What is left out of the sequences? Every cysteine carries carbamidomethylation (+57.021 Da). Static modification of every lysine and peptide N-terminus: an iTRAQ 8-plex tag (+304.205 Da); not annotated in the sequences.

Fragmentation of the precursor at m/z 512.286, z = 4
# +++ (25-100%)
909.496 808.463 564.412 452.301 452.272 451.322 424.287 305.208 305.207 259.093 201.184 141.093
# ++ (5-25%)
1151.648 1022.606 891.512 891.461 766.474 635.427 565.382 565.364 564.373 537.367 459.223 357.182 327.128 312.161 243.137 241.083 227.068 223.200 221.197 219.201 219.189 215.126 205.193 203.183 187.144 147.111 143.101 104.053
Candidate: FLQDTIEEMALK
P(correct): 0.99
PTMs: only the fixed ones | Formula: C78[13C]14H152N20[15N]2O27S | Calculated monoisotopic mass: 2045.1328 Da | Bond coverage: 6 of 11 | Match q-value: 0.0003 | Organism: Felis catus | Measured neutral mass: 2045.115 Da | Residues the ladder does not order: F1-L2, Q3-D4, I6-E8, M9-A10
Ion assignments: 451.322 = y1, 909.496 = b5, 564.412 = y2, 808.463 = b4, 424.287 = a1, 104.053 = immonium M, 766.474 = y4, 537.367 = a2, 565.364 = b2

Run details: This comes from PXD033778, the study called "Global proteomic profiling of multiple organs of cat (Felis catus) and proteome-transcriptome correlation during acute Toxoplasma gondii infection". Sample organism: Felis catus. Sample details: time: 7 days post-infection. Peptides were produced with trypsin as the protease. The spectra were recorded on TripleTOF 5600.